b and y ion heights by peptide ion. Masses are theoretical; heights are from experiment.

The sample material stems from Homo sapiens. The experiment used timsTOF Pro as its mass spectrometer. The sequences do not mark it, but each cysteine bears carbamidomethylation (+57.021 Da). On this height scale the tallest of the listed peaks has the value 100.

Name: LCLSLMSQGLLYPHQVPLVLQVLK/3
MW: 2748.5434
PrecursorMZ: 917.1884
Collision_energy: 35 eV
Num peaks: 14
274.122 85 b2
387.206 100 b3
637.403 82 y11 2+
685.930 94 y12 2+
767.461 32 y13 2+
824.003 7 y14 2+
909.613 22 y8
990.475 30 b9
1016.601 64 y18 2+
1082.122 25 y19 2+
1103.559 65 b10
1136.740 34 y10
1138.664 41 y20 2+
1370.852 13 y12

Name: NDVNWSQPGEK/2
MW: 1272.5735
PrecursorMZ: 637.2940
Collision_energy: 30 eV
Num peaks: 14
230.077 46 b2
329.146 38 b3
333.177 18 y3
430.230 100 y4
443.188 16 b4
558.288 25 y5
629.268 31 b5
645.320 38 y6
716.300 31 b6
831.400 25 y7
844.358 19 b7
945.442 8 y8
1044.511 26 y9
1159.538 23 y10

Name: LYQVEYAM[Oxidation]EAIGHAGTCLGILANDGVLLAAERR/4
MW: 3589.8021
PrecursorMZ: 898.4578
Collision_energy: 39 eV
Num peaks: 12
358.214 64 y6 2+
405.213 99 b3
504.282 47 b4
602.337 66 y5
607.336 76 y11 2+
633.324 64 b5
642.855 97 y12 2+
755.939 100 y14 2+
784.449 72 y15 2+
796.388 32 b6
840.991 47 y16 2+
1530.762 23 b29 2+

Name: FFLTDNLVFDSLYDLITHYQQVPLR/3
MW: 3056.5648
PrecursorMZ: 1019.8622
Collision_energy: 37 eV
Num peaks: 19
295.144 31 b2
408.228 40 b3
484.324 33 y4
509.276 72 b4
612.383 39 y5
624.303 50 b5
684.393 50 y11 2+
738.346 51 b6
740.441 29 y6
851.430 26 b7
903.505 18 y7
923.497 50 y15 2+
950.498 46 b8
981.010 68 y16 2+
1040.564 44 y8
1054.544 100 y17 2+
1104.078 33 y18 2+
1212.594 42 b10
1325.679 67 y22 2+